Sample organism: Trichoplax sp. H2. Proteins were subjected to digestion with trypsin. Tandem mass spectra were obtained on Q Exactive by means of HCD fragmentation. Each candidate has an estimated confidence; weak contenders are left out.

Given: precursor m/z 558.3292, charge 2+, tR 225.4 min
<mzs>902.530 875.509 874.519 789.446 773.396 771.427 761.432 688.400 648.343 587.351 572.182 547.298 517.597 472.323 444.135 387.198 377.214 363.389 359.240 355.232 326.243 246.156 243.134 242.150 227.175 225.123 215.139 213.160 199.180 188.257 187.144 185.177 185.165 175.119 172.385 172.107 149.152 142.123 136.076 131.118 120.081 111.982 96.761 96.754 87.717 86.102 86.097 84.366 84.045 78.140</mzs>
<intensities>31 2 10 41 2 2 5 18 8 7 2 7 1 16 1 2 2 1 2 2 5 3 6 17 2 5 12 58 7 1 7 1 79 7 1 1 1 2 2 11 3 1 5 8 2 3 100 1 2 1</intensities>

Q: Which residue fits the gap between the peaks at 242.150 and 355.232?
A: It works out to 113.082, which fits leucine or isoleucine (L/I) (residue mass 113.084).

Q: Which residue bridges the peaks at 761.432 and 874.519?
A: It works out to 113.087, which fits leucine or isoleucine (L/I) (residue mass 113.084).

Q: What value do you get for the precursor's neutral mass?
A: By the relation M = (m/z − 1.00728) × 2, M is 1114.644 Da.

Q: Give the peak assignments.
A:
* 175.119 = y1
* 547.298 = y4
* 648.343 = y5
* 761.432 = y6
* 874.519 = y7
* 242.150 = b2
* 355.232 = b3
* 225.123 = b2-NH3
* 84.045 = imm(Q-NH3)
* 86.097 = imm(L/I)
* 120.081 = imm(F)

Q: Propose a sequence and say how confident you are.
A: LQLLTPFQR
Certainty: 0.90
Alternative assignments: none in contention
Another precursor seems to contribute: VLITTDLLAR [z=2] - b2 213.160, y2 246.156, b3 326.243, y3 359.240, y4 472.323, y5 587.351, y6 688.400, y7 789.446, y8 902.530